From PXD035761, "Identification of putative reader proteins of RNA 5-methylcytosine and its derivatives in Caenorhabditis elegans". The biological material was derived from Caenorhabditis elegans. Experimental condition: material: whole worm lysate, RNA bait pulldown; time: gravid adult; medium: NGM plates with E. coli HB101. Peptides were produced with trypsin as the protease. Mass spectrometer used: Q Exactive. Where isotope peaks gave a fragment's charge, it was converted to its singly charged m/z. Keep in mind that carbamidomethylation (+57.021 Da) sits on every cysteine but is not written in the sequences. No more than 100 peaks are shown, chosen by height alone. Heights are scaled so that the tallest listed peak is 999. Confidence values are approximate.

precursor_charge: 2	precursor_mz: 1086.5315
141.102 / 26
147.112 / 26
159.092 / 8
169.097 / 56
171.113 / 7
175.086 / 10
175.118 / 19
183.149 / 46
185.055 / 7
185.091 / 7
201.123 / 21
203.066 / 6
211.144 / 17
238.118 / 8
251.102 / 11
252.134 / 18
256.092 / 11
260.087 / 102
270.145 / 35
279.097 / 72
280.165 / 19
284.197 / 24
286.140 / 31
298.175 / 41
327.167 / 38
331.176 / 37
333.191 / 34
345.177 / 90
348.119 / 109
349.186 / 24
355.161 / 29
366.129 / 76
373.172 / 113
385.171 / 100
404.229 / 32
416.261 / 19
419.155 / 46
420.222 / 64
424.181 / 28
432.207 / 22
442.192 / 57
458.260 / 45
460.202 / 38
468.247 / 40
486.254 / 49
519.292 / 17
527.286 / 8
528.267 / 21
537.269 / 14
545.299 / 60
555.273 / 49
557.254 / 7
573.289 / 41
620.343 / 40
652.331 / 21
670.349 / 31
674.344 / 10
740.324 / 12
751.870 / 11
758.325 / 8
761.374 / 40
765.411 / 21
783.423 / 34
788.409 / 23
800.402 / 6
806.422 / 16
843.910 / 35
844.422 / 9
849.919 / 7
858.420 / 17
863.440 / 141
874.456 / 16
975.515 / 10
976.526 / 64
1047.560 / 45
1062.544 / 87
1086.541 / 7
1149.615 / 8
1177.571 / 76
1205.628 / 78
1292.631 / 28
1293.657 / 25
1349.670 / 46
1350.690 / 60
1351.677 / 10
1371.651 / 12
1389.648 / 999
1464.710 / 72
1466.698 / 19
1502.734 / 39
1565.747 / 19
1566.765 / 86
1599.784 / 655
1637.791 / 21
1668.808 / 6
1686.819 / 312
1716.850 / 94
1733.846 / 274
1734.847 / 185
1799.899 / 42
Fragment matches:
175.118 → y1+
416.261 → y3+
545.299 → y4+
674.344 → y5+
761.374 → y6+
874.456 → y7+
975.515 → y8+
1062.544 → y9+
1177.571 → y10+
1389.648 → y12+
1502.734 → y13+
751.870 → y13++
1599.784 → y14+
800.402 → y14++
1686.819 → y15+
843.910 → y15++
1799.899 → y16+
203.066 → b2+
260.087 → b3+
373.172 → b4+
486.254 → b5+
573.289 → b6+
783.423 → b8+
1371.651 → y12-H2O+
1668.808 → y15-H2O+
185.055 → b2-H2O+
355.161 → b4-H2O+
468.247 → b5-H2O+
555.273 → b6-H2O+
652.331 → b7-H2O+
765.411 → b8-H2O+
345.177 → a4+
458.260 → a5+
1086.541 → prec++
171.113 → internal-GL
183.149 → internal-PI-CO
185.091 → internal-SP
201.123 → internal-LS
211.144 → internal-PI
280.165 → internal-LSP-H2O
284.197 → internal-GLL
286.140 → internal-DGL
298.175 → internal-LSP
Putative IDs: {"SDGLLSPIPDDSTLSEEQLR": 0.99}
Modified residues: none | Formula: C91H150N24O37 | Matched intensity: 57% | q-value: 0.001 | Protein: Nuclear anchorage protein 1 (anc-1, Q9N4M4) | Location: 8464-8483 | Protein's organism: Caenorhabditis elegans | Neutral mass: 2171.048 Da | Order not shown by the fragments: S1-D2, P9-D10, Q18-L19